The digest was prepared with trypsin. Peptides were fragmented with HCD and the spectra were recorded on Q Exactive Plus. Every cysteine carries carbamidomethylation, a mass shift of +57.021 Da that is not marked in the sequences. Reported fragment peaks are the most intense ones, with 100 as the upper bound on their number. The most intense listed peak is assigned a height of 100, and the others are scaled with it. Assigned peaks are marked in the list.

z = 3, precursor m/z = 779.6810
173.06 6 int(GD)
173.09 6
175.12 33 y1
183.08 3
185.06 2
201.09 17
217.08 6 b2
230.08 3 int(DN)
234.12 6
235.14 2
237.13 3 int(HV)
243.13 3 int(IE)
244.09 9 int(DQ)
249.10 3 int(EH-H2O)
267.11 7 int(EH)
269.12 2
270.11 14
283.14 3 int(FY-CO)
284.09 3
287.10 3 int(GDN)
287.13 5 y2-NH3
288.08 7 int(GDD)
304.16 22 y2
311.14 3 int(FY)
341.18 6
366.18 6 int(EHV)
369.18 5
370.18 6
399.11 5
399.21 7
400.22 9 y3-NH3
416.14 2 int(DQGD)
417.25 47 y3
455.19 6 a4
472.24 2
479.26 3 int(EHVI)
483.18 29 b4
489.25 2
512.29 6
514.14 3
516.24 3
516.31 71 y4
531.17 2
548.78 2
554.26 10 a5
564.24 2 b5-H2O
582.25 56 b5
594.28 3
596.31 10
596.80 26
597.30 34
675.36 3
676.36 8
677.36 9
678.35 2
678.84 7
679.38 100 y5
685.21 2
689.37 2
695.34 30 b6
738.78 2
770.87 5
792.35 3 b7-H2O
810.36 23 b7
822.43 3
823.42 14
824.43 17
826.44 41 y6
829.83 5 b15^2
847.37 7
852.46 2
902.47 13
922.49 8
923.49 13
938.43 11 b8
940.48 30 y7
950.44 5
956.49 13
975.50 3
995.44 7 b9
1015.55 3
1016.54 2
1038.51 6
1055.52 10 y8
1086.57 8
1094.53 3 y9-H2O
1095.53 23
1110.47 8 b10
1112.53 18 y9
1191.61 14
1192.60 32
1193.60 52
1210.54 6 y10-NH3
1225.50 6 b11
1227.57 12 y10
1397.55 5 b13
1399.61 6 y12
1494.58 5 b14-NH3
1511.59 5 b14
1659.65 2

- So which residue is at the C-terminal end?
  R, arginine.

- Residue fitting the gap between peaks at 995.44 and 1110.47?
  The residue mass of aspartate (D) is 115.03, which matches the gap of 115.03.

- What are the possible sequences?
  TDEHVIDQGDDGDNFYVIER (0.99)

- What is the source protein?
  cAMP-dependent protein kinase type II-alpha regulatory subunit (Prkar2a, P12367), residues 159 to 178.

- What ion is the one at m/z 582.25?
  Peak at m/z 582.25, assigned b5: the first 5 residues (TDEHV), charge 1+.